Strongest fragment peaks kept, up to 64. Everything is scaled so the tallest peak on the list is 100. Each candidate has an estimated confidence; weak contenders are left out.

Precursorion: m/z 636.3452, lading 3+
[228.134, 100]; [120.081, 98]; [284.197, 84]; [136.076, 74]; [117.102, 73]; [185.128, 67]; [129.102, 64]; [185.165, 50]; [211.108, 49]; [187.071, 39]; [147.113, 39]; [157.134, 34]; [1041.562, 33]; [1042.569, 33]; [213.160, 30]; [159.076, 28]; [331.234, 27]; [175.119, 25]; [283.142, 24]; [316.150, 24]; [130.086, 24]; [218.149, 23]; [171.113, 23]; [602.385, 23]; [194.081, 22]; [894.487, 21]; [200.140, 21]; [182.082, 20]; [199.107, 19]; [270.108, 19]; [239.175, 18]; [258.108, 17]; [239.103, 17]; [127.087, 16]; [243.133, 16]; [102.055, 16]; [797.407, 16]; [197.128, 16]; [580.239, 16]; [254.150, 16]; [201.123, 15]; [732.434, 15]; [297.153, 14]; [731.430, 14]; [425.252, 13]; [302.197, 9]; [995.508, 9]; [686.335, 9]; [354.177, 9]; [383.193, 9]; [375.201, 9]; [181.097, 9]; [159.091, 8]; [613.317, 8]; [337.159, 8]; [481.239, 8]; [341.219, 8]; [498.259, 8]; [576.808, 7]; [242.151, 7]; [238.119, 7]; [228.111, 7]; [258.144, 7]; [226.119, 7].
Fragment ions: imm. E 102.055 | a2 185.165 | b2 213.160 | y5^2+ 258.144 | y3 316.150 | y11^2+ 498.259 | b7 686.335 | y9 797.407 | b9-H2O 894.487 | y11 995.508
Peptide call: VLESAGEIIPTGPGAAKPEA
Probability correct: 0.90
Modified residues: none | Precursor error: +4.7 ppm | Share of listed intensity explained: 12% | Bond coverage: 6 of 19 | Observed mass: 1906.014 Da | Order not shown by the fragments: V1-L2, E3-E7, P10-T11, G12-A15, A16-K17, P18-A20

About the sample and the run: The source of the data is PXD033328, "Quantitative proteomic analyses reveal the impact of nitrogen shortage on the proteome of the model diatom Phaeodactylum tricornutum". Sample source (organism): Phaeodactylum tricornutum. Experimental condition: strain: Pt1 CCMP2561; material: cells; time: 7 days. The proteins were cleaved with trypsin. Instrument = Q Exactive HF; fragmentation = HCD.